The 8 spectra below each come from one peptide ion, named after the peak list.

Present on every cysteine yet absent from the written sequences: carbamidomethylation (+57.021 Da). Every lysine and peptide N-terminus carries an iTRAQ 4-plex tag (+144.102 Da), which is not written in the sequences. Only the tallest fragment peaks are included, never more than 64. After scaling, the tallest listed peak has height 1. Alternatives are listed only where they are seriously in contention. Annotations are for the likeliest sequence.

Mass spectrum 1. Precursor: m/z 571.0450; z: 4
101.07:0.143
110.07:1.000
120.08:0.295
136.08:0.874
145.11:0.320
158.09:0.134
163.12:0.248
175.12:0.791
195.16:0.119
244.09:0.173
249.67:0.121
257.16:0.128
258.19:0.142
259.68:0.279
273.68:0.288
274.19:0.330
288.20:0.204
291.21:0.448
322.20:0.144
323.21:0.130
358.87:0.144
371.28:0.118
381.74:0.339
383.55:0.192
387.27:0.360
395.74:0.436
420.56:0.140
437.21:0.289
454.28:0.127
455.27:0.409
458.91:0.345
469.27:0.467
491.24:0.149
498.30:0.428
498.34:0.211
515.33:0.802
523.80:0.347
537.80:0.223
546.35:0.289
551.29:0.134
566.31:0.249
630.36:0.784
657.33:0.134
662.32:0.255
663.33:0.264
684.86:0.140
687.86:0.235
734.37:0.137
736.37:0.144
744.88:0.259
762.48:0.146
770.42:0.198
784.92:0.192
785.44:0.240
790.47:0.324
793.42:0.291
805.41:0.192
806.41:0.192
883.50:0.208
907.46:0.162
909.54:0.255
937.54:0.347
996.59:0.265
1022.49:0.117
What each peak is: 175.12: y1, 274.19: y2, 387.27: y3, 515.33: y4, 630.36: y5, 793.42: y6, 907.46: y7, 1022.49: y8, 546.35: b2, 273.68: b2^2, 322.20: b3^2, 790.47: b4, 395.74: b4^2, 937.54: b5, 469.27: b5^2, 537.80: b6^2, 358.87: b6^3, 566.31: b7^2, 420.56: b8^3, 687.86: b9^2, 458.91: b9^3, 744.88: b10^2, 158.09: y1-NH3, 257.16: y2-NH3, 498.30: y4-NH3, 736.37: b10-NH3^2, 762.48: a4, 909.54: a5, 244.09: QD internal, 101.07: Imm-Q, 110.07: Imm-H, 120.08: Imm-F, 136.08: Imm-Y, 145.11: cleaved tag
Hits:
1) KEPFFHGQDNYDQLVR (near certain, 99%)
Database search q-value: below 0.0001
Protein: Casein kinase II subunit alpha' (Csnk2a2, O54833)
Species: Mus musculus

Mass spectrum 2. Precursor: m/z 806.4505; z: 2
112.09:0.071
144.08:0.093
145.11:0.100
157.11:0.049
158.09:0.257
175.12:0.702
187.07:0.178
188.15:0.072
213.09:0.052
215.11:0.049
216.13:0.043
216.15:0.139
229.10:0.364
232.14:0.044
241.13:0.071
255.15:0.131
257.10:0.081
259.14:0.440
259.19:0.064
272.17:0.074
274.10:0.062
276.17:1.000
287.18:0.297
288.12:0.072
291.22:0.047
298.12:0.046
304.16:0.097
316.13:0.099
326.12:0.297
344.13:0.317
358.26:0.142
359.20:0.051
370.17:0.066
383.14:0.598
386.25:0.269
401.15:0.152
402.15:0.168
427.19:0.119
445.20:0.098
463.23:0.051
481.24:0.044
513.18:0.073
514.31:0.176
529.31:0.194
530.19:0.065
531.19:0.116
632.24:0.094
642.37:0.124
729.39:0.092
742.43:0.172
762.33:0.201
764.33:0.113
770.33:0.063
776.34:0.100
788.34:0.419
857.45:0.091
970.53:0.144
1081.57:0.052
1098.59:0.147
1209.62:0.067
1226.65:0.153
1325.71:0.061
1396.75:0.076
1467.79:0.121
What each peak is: 175.12: y1, 272.17: y2, 359.20: y3, 529.31: y5, 729.39: y7, 857.45: y8, 970.53: y9, 1098.59: y10, 1226.65: y11, 1325.71: y12, 1396.75: y13, 216.15: b1, 287.18: b2, 386.25: b3, 514.31: b4, 642.37: b5, 157.11: y1-H2O, 158.09: y1-NH3, 255.15: y2-NH3, 1081.57: y10-NH3, 1209.62: y11-NH3, 188.15: a1, 259.19: a2, 358.26: a3, 112.09: Imm-R-NH3, 145.11: cleaved tag
Hits:
1) AAVQQLQAEGLSPR (near certain, 99%)
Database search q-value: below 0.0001
Protein: Carbonyl reductase [NADPH] 3 (Cbr3, Q8K354)
Species: Mus musculus

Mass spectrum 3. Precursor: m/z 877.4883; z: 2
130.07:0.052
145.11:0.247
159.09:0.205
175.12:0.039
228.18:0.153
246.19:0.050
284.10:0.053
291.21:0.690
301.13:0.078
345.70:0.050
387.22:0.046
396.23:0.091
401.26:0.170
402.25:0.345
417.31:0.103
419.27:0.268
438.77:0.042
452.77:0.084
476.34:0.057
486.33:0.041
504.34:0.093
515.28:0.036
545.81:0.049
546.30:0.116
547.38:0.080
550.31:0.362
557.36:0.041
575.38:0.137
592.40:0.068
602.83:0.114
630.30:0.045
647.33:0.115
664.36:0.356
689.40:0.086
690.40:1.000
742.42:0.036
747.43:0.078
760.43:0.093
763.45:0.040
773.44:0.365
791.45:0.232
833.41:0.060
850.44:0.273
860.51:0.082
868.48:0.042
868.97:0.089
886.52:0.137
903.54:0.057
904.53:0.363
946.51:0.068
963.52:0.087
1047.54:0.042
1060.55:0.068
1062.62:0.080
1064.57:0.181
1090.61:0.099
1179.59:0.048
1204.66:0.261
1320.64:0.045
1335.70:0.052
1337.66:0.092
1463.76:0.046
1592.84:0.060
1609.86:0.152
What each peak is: 291.21: y1, 419.27: y2, 550.31: y3, 664.36: y4, 850.44: y5, 963.52: y6, 1064.57: y7, 1179.59: y8, 1337.66: y10, 417.31: b1, 504.34: b2, 575.38: b3, 690.40: b4, 791.45: b5, 396.23: b5^2, 904.53: b6, 452.77: b6^2, 1090.61: b7, 545.81: b7^2, 1204.66: b8, 602.83: b8^2, 1335.70: b9, 1463.76: b10, 401.26: y2-H2O, 402.25: y2-NH3, 647.33: y4-NH3, 833.41: y5-NH3, 1047.54: y7-NH3, 1320.64: y10-NH3, 557.36: b3-H2O, 773.44: b5-H2O, 387.22: b5-H2O^2, 886.52: b6-H2O, 476.34: a2, 547.38: a3, 763.45: a5, 1062.62: a7, 868.48: parent-H2O^2, 868.97: parent-NH3^2, 301.13: WN internal, 159.09: Imm-W, 145.11: cleaved tag
Hits:
1) KSADTLWNMQK (near certain, 99%)
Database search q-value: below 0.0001
Protein: L-lactate dehydrogenase C chain (Ldhc, P00342)
Species: Mus musculus

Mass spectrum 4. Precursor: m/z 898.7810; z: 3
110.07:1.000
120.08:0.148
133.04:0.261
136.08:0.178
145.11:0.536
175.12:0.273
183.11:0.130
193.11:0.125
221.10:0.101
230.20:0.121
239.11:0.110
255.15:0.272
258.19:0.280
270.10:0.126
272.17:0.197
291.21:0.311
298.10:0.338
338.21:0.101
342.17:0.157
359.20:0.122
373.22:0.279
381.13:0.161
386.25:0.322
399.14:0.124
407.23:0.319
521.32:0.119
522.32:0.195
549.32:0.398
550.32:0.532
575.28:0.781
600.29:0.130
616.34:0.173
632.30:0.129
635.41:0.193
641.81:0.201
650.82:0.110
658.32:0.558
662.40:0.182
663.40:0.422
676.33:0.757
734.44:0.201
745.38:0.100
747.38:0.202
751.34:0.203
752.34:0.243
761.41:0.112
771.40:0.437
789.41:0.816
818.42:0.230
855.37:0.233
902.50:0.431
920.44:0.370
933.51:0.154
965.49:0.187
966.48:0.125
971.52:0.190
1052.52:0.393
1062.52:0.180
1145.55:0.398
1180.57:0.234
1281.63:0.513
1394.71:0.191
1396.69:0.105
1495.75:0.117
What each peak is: 175.12: y1, 272.17: y2, 359.20: y3, 616.34: y6, 747.38: y7, 818.42: y8, 965.49: y9, 1052.52: y10, 1180.57: y11, 1281.63: y12, 1394.71: y13, 1495.75: y14, 258.19: b1, 373.22: b2, 575.28: b4, 676.33: b5, 789.41: b6, 902.50: b7, 1062.52: b8, 600.29: b9^2, 650.82: b10^2, 255.15: y2-NH3, 342.17: y3-NH3, 658.32: b5-H2O, 771.40: b6-H2O, 641.81: b10-H2O^2, 230.20: a1, 761.41: a6, 221.10: HT-H2O internal, 239.11: HT internal, 270.10: CH-CO internal, 298.10: CH internal, 381.13: CHT-H2O internal, 399.14: CHT internal, 110.07: Imm-H, 120.08: Imm-F, 133.04: Imm-C(cam), 145.11: cleaved tag
Hits:
1) IDSDTLICHTITQSFAMGSISPR (near certain, 99%)
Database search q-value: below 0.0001
Protein: StAR-related lipid transfer protein 6 (Stard6, P59096)
Species: Mus musculus

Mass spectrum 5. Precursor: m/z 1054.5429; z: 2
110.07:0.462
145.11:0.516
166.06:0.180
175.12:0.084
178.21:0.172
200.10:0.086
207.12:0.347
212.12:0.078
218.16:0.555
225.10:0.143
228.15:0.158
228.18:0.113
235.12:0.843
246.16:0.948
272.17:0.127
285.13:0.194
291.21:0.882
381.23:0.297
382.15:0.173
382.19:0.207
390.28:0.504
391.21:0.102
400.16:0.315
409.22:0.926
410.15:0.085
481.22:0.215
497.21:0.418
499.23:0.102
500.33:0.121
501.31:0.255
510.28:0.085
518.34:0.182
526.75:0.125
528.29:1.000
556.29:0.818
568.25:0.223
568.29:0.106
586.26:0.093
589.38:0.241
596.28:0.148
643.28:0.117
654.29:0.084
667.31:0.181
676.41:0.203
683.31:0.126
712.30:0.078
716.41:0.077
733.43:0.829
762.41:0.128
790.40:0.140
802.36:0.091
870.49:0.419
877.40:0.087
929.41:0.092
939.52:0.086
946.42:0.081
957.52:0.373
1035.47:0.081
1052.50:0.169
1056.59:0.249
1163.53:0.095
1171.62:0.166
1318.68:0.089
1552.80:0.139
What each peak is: 291.21: y1, 390.28: y2, 518.34: y3, 589.38: y4, 676.41: y5, 733.43: y6, 870.49: y7, 957.52: y8, 1056.59: y9, 1171.62: y10, 1318.68: y11, 1552.80: y13, 246.16: b1, 409.22: b2, 556.29: b3, 790.40: b5, 1052.50: b7, 500.33: y3-H2O, 501.31: y3-NH3, 716.41: y6-NH3, 939.52: y8-H2O, 391.21: b2-H2O, 218.16: a1, 381.23: a2, 528.29: a3, 762.41: a5, 200.10: AQ internal, 207.12: PH-CO internal, 225.10: SH internal, 235.12: PH internal, 285.13: HF internal, 382.19: FPH internal, 400.16: HFD internal, 497.21: PHFD internal, 499.23: HFDV internal, 596.28: PHFDV internal, 683.31: PHFDVS internal, 110.07: Imm-H, 145.11: cleaved tag
Hits:
1) TYFPHFDVSHGSAQVK (near certain, 99%)
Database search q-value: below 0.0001

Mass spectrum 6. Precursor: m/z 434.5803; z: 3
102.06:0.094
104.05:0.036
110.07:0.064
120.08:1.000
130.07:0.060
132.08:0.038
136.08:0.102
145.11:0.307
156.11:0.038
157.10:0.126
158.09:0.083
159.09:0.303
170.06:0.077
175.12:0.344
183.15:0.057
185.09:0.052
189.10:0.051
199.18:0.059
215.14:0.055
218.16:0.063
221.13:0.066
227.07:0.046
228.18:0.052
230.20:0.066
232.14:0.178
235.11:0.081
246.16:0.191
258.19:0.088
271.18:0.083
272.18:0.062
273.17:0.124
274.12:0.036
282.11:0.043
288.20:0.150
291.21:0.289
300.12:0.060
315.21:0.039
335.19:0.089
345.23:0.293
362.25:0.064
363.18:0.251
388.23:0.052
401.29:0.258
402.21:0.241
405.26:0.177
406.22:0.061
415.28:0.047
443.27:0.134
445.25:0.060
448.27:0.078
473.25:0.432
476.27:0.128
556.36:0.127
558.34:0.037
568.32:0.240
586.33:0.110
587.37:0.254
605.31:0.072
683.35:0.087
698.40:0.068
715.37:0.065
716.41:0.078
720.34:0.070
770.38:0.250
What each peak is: 175.12: y1, 288.20: y2, 401.29: y3, 587.37: y4, 716.41: y5, 273.17: b1, 402.21: b2, 473.25: b3, 586.33: b4, 715.37: b5, 158.09: y1-NH3, 271.18: y2-NH3, 698.40: y5-H2O, 568.32: b4-H2O, 445.25: a3, 558.34: a4, 102.06: Imm-E, 159.09: Imm-W, 145.11: cleaved tag
Hits:
1) QEALEWLIR (near certain, 99%)
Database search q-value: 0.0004
Protein: Xaa-Pro aminopeptidase 1 (Xpnpep1, Q6P1B1)
Species: Mus musculus

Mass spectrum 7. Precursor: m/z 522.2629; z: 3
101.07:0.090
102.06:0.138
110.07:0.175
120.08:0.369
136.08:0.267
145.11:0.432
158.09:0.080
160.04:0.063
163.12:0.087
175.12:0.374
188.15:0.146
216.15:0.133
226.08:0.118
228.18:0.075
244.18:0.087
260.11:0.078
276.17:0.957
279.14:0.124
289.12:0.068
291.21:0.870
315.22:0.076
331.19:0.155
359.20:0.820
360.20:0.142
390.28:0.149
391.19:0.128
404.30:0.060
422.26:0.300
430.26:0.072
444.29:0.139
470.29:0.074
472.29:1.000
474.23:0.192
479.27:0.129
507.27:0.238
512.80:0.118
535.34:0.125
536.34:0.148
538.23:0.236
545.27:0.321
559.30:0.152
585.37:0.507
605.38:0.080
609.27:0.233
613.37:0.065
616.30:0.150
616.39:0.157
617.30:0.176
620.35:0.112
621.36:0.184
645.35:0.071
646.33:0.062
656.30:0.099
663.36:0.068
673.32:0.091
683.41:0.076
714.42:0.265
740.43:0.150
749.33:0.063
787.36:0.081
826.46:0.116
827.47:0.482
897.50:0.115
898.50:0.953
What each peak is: 175.12: y1, 276.17: y2, 391.19: y3, 538.23: y4, 609.27: y5, 244.18: b1, 359.20: b2, 472.29: b3, 585.37: b4, 714.42: b5, 158.09: y1-NH3, 474.23: y4-CH4SO, 545.27: y5-CH4SO, 673.32: y6-CH4SO, 787.36: y7-CH4SO, 444.29: a3, 101.07: Imm-Q, 102.06: Imm-E, 145.11: cleaved tag
Hits:
1) VDILENQAM[Oxidation]DTR (near certain, 99%)
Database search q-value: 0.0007
Protein: Glutathione S-transferase Mu 2 (Gstm2, P15626)
Species: Mus musculus

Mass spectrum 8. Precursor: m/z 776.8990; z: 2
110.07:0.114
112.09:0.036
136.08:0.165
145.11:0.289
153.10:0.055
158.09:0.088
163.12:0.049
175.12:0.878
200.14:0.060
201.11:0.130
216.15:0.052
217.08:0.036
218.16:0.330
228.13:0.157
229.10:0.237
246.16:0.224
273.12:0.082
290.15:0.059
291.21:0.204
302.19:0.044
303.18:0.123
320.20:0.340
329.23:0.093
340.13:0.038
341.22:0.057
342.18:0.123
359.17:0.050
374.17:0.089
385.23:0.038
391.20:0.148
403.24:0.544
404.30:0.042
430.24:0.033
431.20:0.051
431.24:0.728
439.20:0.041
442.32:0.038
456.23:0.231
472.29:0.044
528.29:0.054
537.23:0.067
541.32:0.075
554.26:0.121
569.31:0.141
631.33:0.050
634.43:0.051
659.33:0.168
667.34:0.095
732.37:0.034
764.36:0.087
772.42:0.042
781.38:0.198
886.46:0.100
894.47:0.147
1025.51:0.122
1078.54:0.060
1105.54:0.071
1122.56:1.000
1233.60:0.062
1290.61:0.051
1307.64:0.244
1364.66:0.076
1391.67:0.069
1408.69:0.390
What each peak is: 175.12: y1, 290.15: y2, 391.20: y3, 554.26: y4, 667.34: y5, 781.38: y6, 894.47: y7, 1025.51: y8, 1122.56: y9, 1307.64: y11, 246.16: b1, 303.18: b2, 431.24: b3, 528.29: b4, 659.33: b5, 772.42: b6, 886.46: b7, 158.09: y1-NH3, 273.12: y2-NH3, 374.17: y3-NH3, 537.23: y4-NH3, 764.36: y6-NH3, 1105.54: y9-NH3, 1233.60: y10-NH3, 1290.61: y11-NH3, 218.16: a1, 403.24: a3, 631.33: a5, 200.14: IN-CO internal, 201.11: PM-CO internal, 217.08: TD internal, 228.13: IN internal, 229.10: PM internal, 341.22: INL internal, 342.18: PMI internal, 359.17: MIN internal, 456.23: PMIN internal, 569.31: PMINL internal, 732.37: PMINLY internal, 112.09: Imm-R-NH3, 136.08: Imm-Y, 145.11: cleaved tag
Hits:
1) TGQPMINLYTDR (near certain, 99%)
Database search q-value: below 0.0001

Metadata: The specimen is from Mus musculus. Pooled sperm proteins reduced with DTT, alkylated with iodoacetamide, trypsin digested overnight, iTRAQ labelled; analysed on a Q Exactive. Sample details: material: sperm; itraq mix: Cmtm4 knockout and wild type. Peptides were produced with trypsin as the protease. Note that the instrument was Q Exactive.